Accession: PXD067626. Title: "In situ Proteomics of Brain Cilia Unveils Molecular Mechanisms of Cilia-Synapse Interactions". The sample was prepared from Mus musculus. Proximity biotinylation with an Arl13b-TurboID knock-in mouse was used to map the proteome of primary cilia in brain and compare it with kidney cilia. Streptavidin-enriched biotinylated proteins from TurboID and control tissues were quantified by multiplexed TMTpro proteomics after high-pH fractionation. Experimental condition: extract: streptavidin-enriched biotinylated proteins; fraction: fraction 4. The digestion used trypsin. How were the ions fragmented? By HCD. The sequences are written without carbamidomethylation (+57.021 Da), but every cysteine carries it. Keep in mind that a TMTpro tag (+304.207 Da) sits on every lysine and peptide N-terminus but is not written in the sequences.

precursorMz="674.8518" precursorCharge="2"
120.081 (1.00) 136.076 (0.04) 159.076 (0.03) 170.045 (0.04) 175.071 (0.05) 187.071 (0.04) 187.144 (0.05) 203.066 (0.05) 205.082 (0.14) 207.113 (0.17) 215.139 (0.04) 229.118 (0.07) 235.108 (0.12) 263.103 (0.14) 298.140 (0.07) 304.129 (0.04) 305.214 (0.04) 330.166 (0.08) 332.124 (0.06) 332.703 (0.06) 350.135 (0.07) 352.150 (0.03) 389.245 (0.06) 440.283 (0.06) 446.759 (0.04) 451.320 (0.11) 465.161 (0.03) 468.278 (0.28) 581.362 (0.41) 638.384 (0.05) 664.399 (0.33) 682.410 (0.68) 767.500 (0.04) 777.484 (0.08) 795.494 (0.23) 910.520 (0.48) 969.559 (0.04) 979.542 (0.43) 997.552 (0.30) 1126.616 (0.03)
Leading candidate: YLTLDSFDA
Confidence: 0.99
Other possibilities: none
Calculated mass: 1347.6883 Da | Precursor error: +0.6 ppm | Explained intensity: 92% | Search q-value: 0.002 | Source protein: Cytoplasmic FMR1-interacting protein 1 (Cyfip1, Q7TMB8) | Residues: 815-823 | Protein's organism: Mus musculus | Termini: one end was not made by the enzyme | Residues the ladder does not order: D8-A9
Ion assignments: 205.082 (y2), 352.150 (y3), 468.278 (b1), 581.362 (b2), 682.410 (b3), 795.494 (b4), 910.520 (b5), 997.552 (b6), 187.071 (y2-H2O), 664.399 (b3-H2O), 777.484 (b4-H2O), 979.542 (b6-H2O), 1126.616 (b7-H2O), 440.283 (a1), 767.500 (a4), 969.559 (a6), 175.071 (int(DS-CO)), 187.144 (int(LT-CO)), 203.066 (int(DS)), 207.113 (int(SF-CO)), 215.139 (int(LT)), 229.118 (int(LD)), 235.108 (int(SF)), 263.103 (int(FD)), 330.166 (int(TLD)), 332.124 (int(DSF-H2O)), 350.135 (int(DSF)), 465.161 (int(DSFD)), 120.081 (imm. F), 136.076 (imm. Y), 305.214 (intact tag)